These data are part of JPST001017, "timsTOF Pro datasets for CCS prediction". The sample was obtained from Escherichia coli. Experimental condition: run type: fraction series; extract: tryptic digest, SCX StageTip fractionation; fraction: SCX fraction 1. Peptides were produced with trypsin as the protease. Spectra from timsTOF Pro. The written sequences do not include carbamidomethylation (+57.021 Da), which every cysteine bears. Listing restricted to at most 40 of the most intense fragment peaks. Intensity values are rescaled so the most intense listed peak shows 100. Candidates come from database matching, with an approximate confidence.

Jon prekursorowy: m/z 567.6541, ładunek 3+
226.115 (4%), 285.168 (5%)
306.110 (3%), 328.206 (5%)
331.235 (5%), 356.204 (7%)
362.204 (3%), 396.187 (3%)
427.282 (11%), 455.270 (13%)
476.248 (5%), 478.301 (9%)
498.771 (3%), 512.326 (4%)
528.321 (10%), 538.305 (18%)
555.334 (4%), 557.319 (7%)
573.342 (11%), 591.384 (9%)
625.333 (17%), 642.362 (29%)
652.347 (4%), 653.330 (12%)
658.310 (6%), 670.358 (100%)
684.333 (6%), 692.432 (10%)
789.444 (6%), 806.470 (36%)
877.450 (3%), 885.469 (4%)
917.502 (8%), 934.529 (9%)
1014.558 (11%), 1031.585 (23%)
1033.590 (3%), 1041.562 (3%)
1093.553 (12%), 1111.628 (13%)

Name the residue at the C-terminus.
K (lysine).

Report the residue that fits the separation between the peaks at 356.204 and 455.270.
A gap of 99.066 fits valine (V), residue mass 99.068.

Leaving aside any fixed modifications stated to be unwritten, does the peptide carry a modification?
None to report.

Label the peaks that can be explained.
| m/z | ion |
|---|---|
| 285.168 | b2 |
| 328.206 | a3 |
| 331.235 | y3 |
| 356.204 | b3 |
| 362.204 | TLF internal |
| 455.270 | b4 |
| 476.248 | NTLF internal |
| 478.301 | y4 |
| 538.305 | b5-H2O |
| 591.384 | y5 |
| 642.362 | a6 |
| 652.347 | b6-H2O |
| 653.330 | b6-NH3 |
| 670.358 | b6 |
| 692.432 | y6 |
| 789.444 | y7-NH3 |
| 806.470 | y7 |
| 877.450 | b8-H2O |
| 917.502 | y8-NH3 |
| 934.529 | y8 |
| 1014.558 | y9-NH3 |
| 1031.585 | y9 |
| 1093.553 | b10-NH3 |

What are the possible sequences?
RQAVTNPQNTLFAIK, near certain, 99%

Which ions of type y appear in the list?
y3, y4, y5, y6, y7, y8 and y9.